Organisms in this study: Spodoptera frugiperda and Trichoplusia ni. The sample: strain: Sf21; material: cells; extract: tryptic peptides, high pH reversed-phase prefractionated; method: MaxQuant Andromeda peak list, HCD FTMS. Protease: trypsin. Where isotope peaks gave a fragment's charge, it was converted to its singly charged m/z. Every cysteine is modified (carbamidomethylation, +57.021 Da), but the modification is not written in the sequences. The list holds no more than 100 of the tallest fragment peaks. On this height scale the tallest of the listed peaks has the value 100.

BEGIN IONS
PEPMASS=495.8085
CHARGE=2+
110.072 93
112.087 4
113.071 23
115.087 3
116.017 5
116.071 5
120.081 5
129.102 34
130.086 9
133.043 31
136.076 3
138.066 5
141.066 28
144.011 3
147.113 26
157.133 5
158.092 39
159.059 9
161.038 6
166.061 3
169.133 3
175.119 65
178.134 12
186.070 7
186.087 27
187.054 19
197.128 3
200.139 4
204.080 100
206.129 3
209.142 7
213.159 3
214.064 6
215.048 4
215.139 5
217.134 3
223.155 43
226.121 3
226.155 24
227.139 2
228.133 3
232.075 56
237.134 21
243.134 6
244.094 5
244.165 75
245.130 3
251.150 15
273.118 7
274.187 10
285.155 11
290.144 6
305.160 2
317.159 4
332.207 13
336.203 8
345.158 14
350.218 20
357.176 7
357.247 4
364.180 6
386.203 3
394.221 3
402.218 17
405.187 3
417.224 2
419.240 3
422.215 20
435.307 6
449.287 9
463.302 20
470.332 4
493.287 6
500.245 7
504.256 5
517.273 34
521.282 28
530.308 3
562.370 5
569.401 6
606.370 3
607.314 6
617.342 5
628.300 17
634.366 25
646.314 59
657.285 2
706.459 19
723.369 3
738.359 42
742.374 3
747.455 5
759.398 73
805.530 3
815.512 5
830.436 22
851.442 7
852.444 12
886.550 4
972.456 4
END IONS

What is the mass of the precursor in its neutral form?
989.602 Da = 2 × (m/z − 1.00728).

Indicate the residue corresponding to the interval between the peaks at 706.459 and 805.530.
The distance between the peaks is 99.071, which fits the residue mass of valine (V), 99.068.

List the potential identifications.
1) NAVHVLIPK [0.99]

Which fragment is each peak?
m/z 110.072: imm. H
m/z 129.102: y1-H2O
m/z 130.086: y1-NH3
m/z 147.113: y1
m/z 158.092: a2
m/z 186.087: b2
m/z 226.155: y2-H2O
m/z 227.139: y2-NH3
m/z 244.165: y2
m/z 285.155: b3
m/z 336.203: int VHV
m/z 350.218: int HVL
m/z 357.247: y3
m/z 394.221: a4
m/z 405.187: b4-NH3
m/z 422.215: b4
m/z 449.287: int VHVL
m/z 463.302: int HVLI
m/z 470.332: y4
m/z 493.287: a5
m/z 504.256: b5-NH3
m/z 521.282: b5
m/z 569.401: y5
m/z 606.370: a6
m/z 617.342: b6-NH3
m/z 634.366: b6
m/z 706.459: y6
m/z 747.455: b7
m/z 805.530: y7

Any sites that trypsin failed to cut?
None present.

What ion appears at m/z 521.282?
The signal at m/z 521.282 is annotated b5: the first 5 residues (NAVHV), charge 1+.